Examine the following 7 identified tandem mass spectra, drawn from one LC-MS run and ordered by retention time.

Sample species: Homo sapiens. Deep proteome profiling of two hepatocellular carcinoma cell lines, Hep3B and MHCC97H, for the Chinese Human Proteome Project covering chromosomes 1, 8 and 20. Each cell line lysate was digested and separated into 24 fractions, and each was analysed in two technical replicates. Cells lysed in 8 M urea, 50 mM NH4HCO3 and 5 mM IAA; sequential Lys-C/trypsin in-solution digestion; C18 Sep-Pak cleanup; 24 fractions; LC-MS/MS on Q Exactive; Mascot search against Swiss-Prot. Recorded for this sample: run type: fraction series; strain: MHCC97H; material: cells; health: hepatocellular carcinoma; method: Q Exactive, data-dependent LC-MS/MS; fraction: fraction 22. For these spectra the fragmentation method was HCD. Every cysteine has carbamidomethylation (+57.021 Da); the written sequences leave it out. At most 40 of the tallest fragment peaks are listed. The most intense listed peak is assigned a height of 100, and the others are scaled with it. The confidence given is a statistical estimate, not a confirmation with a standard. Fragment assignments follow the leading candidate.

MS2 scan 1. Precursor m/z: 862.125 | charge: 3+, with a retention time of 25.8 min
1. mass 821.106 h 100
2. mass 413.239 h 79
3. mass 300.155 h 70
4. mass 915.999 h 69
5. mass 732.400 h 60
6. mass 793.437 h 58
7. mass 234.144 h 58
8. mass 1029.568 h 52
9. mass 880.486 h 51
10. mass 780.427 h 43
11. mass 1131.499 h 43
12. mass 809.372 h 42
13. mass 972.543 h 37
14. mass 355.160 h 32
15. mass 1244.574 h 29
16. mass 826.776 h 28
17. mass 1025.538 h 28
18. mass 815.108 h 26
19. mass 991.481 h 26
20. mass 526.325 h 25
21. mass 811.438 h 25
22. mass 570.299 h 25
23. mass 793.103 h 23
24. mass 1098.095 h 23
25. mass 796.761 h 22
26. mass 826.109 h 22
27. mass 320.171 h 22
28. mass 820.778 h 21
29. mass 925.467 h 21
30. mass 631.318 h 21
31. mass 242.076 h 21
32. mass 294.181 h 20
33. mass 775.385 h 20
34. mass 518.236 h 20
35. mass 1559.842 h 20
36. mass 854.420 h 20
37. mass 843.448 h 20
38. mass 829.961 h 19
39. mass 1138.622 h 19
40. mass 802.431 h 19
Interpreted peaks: 234.144 is y2; 775.385 is y7; 1559.842 is y14; 780.427 is y14++; 829.961 is y15++; 880.486 is y16++; 915.999 is y17++; 972.543 is y18++; 1029.568 is y19++; 1098.095 is y20++; 732.400 is y20+++
Proposed sequence: [Acetyl]-M[Oxidation]SLHNLATVFGPTLLRPSEVESK (probable)
Formula: C114H186N30O36S; Neutral mass: 2583.353 Da

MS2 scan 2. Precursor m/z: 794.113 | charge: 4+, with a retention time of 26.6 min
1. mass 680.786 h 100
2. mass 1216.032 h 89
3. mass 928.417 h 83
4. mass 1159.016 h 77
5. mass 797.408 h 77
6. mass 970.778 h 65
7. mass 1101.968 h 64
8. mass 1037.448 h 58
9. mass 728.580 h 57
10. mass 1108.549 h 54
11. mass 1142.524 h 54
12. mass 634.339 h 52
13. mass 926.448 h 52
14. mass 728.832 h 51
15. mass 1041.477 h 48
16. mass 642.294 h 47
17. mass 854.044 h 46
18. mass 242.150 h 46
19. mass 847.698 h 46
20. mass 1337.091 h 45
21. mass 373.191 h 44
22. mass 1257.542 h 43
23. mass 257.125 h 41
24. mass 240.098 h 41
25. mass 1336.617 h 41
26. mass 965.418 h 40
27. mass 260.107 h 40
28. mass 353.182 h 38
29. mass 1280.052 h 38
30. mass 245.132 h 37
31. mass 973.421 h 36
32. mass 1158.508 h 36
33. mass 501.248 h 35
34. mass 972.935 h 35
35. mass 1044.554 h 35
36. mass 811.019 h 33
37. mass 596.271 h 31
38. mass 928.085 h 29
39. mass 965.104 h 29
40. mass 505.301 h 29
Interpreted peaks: 505.301 is y4; 634.339 is y5; 797.408 is y6; 926.448 is y7; 1041.477 is y8; 1142.524 is y9; 1257.542 is y10; 972.935 is y15++; 1037.448 is y16++; 1101.968 is y17++; 1158.508 is y18++; 1216.032 is y19++; 811.019 is y19+++; 1280.052 is y20++; 1336.617 is y21++; 245.132 is b2; 373.191 is b3; 501.248 is b4; 242.150 is int(QL); 257.125 is int(QQ); 260.107 is int(MQ); 1159.016 is y18++ isotope
Proposed sequence: LMQQLQDLEECREELDTDEYEETKK picked at isotope +1 (probable)
Formula: C131H210N34O53S2; Neutral mass: 3172.423 Da (M+1 peak)

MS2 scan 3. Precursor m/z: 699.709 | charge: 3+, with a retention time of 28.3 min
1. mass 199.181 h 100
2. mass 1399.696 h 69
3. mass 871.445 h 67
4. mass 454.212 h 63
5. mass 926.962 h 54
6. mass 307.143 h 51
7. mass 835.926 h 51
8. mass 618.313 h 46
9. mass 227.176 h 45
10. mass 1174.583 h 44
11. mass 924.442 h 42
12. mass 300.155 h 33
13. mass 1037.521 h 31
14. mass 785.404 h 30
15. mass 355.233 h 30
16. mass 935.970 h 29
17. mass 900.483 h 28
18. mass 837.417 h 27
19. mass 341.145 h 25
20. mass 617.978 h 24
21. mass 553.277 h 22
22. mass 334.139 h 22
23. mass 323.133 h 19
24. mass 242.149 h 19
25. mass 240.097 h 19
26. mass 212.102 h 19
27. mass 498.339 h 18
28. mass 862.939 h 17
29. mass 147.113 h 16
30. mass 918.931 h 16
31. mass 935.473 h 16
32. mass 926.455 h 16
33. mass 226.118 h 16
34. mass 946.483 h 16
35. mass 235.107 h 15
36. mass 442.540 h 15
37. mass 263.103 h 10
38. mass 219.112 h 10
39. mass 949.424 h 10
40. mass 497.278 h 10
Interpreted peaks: 147.113 is y1; 307.143 is y2; 454.212 is y3; 553.277 is y4; 924.442 is y7; 1037.521 is y8; 1174.583 is y9; 1399.696 is y11; 785.404 is y13++; 835.926 is y14++; 871.445 is y15++; 935.473 is y16++; 227.176 is b2; 355.233 is b3; 862.939 is y15-NH3++; 926.962 is y16-NH3++; 199.181 is a2; 226.118 is int(PQ); 242.149 is int(LQ); 935.970 is y16++ isotope
Proposed sequence: ILQATGLPQHLSHFVFCK picked at isotope +1 (probable)
Formula: C97H150N26O24S; Neutral mass: 2096.105 Da (M+1 peak)

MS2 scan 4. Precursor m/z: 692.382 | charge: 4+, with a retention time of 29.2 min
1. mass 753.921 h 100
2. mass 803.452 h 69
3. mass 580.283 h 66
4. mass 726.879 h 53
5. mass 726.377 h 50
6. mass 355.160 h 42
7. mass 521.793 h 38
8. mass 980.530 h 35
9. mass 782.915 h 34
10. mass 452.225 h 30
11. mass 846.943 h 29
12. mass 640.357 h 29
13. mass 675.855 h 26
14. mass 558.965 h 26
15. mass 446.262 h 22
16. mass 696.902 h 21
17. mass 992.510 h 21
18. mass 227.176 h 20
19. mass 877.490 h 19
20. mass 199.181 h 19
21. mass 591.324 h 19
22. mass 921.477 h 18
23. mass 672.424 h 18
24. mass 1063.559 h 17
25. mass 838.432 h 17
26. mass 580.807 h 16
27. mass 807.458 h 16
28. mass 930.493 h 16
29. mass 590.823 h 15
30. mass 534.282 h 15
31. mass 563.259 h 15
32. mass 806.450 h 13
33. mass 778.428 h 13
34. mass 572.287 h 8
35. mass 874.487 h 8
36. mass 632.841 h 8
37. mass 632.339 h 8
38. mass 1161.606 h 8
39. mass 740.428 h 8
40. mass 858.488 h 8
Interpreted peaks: 452.225 is y3; 580.283 is y4; 806.450 is y6; 921.477 is y7; 992.510 is y8; 1063.559 is y9; 580.807 is y10++; 227.176 is b2; 930.493 is b8; 534.282 is b9++; 590.823 is b10++; 640.357 is b11++; 696.902 is b12++; 753.921 is b13++; 803.452 is b14++; 980.530 is b18++; 563.259 is y4-NH3; 572.287 is y10-NH3++; 199.181 is a2; 355.160 is int(PAAD); 591.324 is b10++ isotope; 807.458 is y6 isotope
Proposed sequence: ILGVHCLHHIVLNVPAADLLQYNR picked at isotope +1 (probable)
Formula: C125H201N37O32S; Neutral mass: 2765.499 Da (M+1 peak)

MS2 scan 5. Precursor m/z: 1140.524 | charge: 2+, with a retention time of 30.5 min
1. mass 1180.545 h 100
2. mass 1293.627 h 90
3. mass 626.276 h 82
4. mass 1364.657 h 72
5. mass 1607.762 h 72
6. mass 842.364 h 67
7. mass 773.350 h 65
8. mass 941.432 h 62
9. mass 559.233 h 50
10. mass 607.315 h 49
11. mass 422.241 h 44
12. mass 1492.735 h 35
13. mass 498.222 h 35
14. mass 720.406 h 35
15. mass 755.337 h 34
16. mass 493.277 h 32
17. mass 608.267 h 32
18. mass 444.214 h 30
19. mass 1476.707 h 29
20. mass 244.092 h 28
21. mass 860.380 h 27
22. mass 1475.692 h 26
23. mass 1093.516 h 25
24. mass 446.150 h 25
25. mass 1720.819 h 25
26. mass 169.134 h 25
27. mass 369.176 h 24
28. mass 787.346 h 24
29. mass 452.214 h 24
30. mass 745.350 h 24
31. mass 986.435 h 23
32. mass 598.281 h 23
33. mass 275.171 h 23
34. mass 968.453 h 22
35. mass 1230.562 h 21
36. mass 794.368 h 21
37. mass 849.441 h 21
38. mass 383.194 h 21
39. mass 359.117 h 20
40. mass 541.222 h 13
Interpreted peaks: 275.171 is y2; 422.241 is y3; 493.277 is y4; 607.315 is y5; 720.406 is y6; 849.441 is y7; 1093.516 is y9; 1180.545 is y10; 1293.627 is y11; 1364.657 is y12; 1492.735 is y13; 1607.762 is y14; 1720.819 is y15; 444.214 is b4; 559.233 is b5; 787.346 is b7; 986.435 is b9; 1475.692 is y13-NH3; 541.222 is b5-H2O; 244.092 is int(DQ); 359.117 is int(DQD); 446.150 is int(SDQD); 1476.707 is y13-NH3 isotope
Proposed sequence: LSDQDLDQALSDEELNAFQK picked at isotope +1 (probable)
Formula: C96H151N25O39; Neutral mass: 2279.033 Da (M+1 peak)

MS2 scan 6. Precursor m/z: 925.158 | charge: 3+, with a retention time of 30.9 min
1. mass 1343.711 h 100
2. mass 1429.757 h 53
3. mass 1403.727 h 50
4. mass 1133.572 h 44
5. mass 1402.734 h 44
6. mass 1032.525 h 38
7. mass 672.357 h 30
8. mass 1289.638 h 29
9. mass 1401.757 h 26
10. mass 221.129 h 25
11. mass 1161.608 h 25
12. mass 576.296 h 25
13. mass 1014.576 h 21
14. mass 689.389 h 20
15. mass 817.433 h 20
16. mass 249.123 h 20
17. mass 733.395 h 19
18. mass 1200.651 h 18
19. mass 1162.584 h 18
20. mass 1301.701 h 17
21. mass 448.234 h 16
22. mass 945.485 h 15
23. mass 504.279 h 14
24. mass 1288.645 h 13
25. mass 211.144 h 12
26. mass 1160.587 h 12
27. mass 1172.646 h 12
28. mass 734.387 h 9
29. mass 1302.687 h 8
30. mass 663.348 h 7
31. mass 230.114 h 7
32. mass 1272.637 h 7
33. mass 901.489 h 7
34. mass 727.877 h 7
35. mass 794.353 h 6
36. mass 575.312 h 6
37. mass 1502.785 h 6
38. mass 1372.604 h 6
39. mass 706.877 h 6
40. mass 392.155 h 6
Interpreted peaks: 448.234 is y3; 576.296 is y4; 817.433 is y6; 945.485 is y7; 1032.525 is y8; 1133.572 is y9; 1343.711 is y11; 672.357 is y11++; 249.123 is b2; 733.395 is b6; 901.489 is b8; 1014.576 is b9; 1200.651 is b10; 1301.701 is b11; 1429.757 is b12; 663.348 is y11-H2O++; 727.877 is y12-NH3++; 706.877 is b12-NH3++; 221.129 is a2; 1401.757 is a12; 211.144 is int(PL); 230.114 is int(TQ)
Proposed sequence: TFQSLRPALWTQPLTSQQLQCIR picked at isotope +1 (probable)
Formula: C123H198N36O35S; Neutral mass: 2772.452 Da (M+1 peak)

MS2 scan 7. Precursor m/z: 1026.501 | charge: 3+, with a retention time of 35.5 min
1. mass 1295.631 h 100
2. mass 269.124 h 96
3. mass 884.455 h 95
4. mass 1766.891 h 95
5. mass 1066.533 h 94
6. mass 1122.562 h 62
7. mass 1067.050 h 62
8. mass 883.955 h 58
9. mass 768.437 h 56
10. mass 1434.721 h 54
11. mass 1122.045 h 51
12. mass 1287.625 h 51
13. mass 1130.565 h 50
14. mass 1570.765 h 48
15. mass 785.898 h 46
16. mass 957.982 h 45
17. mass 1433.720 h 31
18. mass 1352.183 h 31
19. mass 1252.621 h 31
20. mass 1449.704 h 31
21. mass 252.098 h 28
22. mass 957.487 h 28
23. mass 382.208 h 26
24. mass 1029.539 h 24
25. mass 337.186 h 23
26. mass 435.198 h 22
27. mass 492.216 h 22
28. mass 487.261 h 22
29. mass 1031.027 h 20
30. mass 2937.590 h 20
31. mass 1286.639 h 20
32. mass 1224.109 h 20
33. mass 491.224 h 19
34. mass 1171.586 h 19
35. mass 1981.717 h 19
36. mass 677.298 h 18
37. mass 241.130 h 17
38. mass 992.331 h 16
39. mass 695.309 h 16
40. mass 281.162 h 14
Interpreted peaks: 487.261 is y4; 768.437 is y7; 1029.539 is y9; 1286.639 is y11; 1433.720 is y12; 1570.765 is y13; 785.898 is y13++; 1766.891 is y15; 883.955 is y15++; 957.487 is y16++; 1031.027 is y17++; 1066.533 is y18++; 1130.565 is y19++; 1295.631 is y22++; 1352.183 is y23++; 1122.045 is y19-NH3++; 884.455 is y15++ isotope; 957.982 is y16++ isotope; 1434.721 is y12 isotope
Proposed sequence: [Acetyl]-M[Oxidation]NAISGWQAFFPVHFQEFNPALSPQR (secure)
Formula: C143H201N37O38S; Neutral mass: 3076.481 Da